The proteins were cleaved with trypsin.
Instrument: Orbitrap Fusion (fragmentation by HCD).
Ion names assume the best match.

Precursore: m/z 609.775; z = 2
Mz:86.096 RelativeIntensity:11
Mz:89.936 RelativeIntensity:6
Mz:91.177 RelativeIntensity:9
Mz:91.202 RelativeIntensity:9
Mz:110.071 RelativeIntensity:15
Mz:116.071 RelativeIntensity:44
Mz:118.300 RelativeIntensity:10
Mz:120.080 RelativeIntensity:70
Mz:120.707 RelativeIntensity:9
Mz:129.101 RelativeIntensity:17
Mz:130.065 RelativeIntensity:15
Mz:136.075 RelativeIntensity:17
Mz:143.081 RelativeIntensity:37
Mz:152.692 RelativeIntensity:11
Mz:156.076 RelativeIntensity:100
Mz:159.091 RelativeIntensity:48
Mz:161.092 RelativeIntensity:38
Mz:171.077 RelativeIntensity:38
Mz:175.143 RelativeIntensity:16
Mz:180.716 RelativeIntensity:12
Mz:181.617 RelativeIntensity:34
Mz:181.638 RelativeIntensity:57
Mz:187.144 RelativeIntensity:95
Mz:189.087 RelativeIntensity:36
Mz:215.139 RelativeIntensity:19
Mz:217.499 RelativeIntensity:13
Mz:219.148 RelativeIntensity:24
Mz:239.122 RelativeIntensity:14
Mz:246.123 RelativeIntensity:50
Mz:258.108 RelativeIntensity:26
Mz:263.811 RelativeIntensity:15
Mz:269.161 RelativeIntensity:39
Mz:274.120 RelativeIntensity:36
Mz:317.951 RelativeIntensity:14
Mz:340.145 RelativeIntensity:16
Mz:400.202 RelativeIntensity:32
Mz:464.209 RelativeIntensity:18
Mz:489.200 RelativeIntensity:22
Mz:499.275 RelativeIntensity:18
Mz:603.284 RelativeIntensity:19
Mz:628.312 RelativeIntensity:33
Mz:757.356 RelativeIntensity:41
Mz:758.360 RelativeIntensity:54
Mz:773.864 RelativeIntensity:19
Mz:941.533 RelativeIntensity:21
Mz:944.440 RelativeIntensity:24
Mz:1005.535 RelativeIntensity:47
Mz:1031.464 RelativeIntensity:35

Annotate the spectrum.
| m/z | ion |
|---|---|
| 156.076 | y1 |
| 269.161 | y2 |
| 400.202 | y3 |
| 499.275 | y4 |
| 628.312 | y5 |
| 757.356 | y6 |
| 189.087 | b2 |
| 171.077 | b2-H2O |
| 258.108 | b3-H2O |
| 161.092 | a2 |
| 489.200 | EEVM internal |
| 86.096 | L/I immonium |
| 110.071 | H immonium |
| 159.091 | W immonium |

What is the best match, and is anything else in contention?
{"STSWEEVMLH": 0.99}

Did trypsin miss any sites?
Zero.